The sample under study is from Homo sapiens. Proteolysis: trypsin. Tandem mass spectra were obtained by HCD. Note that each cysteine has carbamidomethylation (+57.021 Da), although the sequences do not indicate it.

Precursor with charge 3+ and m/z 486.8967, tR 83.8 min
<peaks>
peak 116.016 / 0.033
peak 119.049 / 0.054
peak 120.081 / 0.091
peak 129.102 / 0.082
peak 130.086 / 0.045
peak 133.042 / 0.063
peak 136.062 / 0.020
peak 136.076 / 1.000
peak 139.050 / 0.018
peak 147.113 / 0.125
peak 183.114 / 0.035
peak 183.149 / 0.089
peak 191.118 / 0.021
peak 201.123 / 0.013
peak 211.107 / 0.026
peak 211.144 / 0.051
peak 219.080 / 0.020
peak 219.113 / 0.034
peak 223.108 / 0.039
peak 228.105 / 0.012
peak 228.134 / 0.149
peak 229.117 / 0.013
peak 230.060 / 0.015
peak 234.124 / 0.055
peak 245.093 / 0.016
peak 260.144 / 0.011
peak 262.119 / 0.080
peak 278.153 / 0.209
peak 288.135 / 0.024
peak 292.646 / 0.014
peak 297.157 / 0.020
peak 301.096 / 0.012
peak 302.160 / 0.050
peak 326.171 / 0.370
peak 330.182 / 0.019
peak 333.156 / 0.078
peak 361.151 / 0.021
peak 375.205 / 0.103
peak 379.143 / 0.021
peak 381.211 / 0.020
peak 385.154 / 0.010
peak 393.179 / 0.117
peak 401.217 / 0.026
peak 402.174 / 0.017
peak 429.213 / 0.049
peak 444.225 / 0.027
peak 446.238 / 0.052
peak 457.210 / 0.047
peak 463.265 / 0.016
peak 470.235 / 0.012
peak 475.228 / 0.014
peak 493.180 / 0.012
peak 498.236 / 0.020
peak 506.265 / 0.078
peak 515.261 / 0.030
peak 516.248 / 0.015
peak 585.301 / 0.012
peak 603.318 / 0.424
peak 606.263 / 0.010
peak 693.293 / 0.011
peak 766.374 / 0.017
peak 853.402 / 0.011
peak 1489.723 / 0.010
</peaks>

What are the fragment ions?
imm F at 120.08; y1-H2O at 129.10; y1-NH3 at 130.09; imm C(cam) at 133.04; imm Y at 136.08; y1 at 147.11; internal PL-CO at 183.15; internal FA-CO at 191.12; internal LD-CO at 201.12; b2-NH3 at 211.11; internal PL at 211.14; internal FA at 219.11; b2 at 228.13; internal LD at 229.12; internal NF-CO at 234.12; y2-H2O at 260.14; internal NF at 262.12; y2 at 278.15; y5(2+) at 302.16; internal PLD at 326.17; internal NFA at 333.16; b3 at 375.21; internal FAC at 379.14; y3 at 393.18; b4-NH3 at 429.21; b4 at 446.24; internal PLDM at 457.21; y4 at 506.27; y5-H2O at 585.30; y5 at 603.32; b5 at 606.26; b6 at 693.29; y6 at 766.37; y7 at 853.40

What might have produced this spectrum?
INFACSYPLDMK
Estimated confidence: 99%

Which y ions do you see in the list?
y1, y2, y3, y4, y5, y6 and y7.

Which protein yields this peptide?
Uromodulin (UMOD, P07911), residues 421 to 432.

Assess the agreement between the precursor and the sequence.
theoretical_mz=486.8967; error=0.0 ppm.